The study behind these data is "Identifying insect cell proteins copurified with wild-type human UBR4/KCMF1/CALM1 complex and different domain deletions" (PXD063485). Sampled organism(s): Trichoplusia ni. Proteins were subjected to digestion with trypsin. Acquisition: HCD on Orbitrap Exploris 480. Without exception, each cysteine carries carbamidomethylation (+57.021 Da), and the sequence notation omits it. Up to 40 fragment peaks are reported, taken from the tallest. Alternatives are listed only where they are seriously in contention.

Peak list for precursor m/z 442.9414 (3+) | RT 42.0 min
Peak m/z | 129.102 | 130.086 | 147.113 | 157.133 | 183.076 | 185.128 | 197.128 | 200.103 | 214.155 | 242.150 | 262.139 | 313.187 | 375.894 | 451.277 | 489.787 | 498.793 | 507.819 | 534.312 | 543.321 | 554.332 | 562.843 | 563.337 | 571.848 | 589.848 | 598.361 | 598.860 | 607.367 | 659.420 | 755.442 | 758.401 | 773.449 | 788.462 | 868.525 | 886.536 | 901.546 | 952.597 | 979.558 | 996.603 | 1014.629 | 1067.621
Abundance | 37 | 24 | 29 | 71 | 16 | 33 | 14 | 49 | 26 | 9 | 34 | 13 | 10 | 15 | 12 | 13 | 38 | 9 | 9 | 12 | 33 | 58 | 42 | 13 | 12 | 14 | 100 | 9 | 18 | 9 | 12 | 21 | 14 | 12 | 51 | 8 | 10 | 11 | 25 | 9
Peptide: LAQIIERKIDK
Estimated confidence: 99%
Close rivals: none
Monoisotopic mass: 1325.8031 Da
Precursor error: -0.5 ppm
Intensity explained: 79%
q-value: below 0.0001
Source protein: THO complex subunit 2 (LOC113508377, A0A7E5X1X0)
Stretches of unproven order: R7-K8
Annotated peaks: 129.10 is y1-H2O; 130.09 is y1-NH3; 147.11 is y1; 157.13 is a2; 185.13 is b2; 200.10 is int(AQ); 214.16 is int(QI-CO); 242.15 is int(QI); 262.14 is y2; 313.19 is b3; 451.28 is y7²⁺; 507.82 is y8²⁺; 562.84 is y9-H2O²⁺; 563.34 is y9-NH3²⁺; 571.85 is y9²⁺; 598.36 is y10-H2O²⁺; 598.86 is y10-H2O²⁺ isotope; 607.37 is y10²⁺; 659.42 is y5; 788.46 is y6; 901.55 is y7; 952.60 is b8; 1014.63 is y8